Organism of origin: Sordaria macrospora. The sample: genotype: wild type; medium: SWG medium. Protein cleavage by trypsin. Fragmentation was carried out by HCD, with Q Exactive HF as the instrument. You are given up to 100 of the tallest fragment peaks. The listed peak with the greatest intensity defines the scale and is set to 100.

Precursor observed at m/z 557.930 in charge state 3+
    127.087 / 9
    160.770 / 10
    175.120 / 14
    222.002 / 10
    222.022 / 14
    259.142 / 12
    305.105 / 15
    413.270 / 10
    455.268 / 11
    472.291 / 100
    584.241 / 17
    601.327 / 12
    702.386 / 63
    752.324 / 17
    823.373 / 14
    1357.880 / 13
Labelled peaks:
- 175.120: y1 +R
- 472.291: y4 +PVT
- 601.327: y5 +E
- 702.386: y6 +T
- 584.241: b7
- 752.324: b9 +PA
- 823.373: b10 +A
- 259.142: y2-NH3
- 455.268: y4-NH3
Best match: GSHSSAGPAAM[Oxidation]TEPVTR (90%)
Calculated mass: 1670.7682 Da | Share of listed intensity explained: 76% | Observed mass: 1670.768 Da